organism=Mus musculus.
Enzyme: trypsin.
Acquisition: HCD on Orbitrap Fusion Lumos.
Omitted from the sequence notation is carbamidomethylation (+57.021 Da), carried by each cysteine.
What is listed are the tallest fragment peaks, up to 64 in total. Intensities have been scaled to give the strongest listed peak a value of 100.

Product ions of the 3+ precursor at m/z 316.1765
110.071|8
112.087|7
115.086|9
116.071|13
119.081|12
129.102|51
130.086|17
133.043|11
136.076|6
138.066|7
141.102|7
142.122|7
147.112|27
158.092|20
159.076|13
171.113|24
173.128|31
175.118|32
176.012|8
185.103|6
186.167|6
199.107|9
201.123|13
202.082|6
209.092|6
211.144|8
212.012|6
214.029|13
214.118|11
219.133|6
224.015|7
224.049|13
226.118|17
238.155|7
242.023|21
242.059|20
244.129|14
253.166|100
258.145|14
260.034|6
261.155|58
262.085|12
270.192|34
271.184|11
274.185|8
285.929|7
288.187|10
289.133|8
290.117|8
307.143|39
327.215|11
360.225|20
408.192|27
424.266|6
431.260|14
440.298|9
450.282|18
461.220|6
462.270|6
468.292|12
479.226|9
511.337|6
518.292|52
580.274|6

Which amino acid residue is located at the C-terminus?
It is lysine (K).

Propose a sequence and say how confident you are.
- LRPTATCK, 99%

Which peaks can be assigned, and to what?
253.17 [b2-NH3], 129.10 [y1-H2O], 307.14 [y2], 270.19 [b2], 175.12 [b3-H2O²⁺], 147.11 [y1], 408.19 [y3], 450.28 [b4-H2O], 130.09 [y1-NH3], 468.29 [b4], 133.04 [imm. C(cam)], 440.30 [a4], 479.23 [y4], 290.12 [y2-NH3], 289.13 [y2-H2O], 112.09 [imm. R-NH3], 580.27 [y5], 461.22 [y4-H2O]

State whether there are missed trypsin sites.
No missed sites.